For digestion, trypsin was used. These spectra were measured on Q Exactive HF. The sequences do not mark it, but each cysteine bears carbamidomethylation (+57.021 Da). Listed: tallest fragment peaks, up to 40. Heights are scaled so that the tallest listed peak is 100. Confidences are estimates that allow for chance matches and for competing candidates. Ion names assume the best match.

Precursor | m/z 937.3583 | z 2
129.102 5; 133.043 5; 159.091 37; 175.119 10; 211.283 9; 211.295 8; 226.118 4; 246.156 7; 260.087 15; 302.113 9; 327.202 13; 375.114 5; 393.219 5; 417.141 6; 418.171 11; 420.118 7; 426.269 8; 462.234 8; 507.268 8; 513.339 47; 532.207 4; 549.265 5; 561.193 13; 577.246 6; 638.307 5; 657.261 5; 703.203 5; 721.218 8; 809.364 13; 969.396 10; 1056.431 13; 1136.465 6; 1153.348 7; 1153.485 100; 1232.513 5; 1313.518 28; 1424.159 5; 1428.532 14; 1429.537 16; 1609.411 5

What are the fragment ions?
133.043  Imm-C(cam)
159.091  Imm-W
175.119  y1
246.156  y2
260.087  b3
302.113  internal DW
393.219  y3
417.141  internal DWD
507.268  y4
561.193  b5
577.246  y10(2+)
638.307  y5
657.261  y11(2+)
721.218  b6
809.364  y7
969.396  y8
1056.431  y9
1136.465  y10-NH3
1153.485  y10
1313.518  y11
1428.532  y12
1429.537  y12 iso1

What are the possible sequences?
1. SGDWDCPSCGNMNFAR	confident

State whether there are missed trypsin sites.
Missed sites: 0.

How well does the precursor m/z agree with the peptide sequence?
Compared with the calculated m/z (937.3562), the error amounts to +2.3 ppm.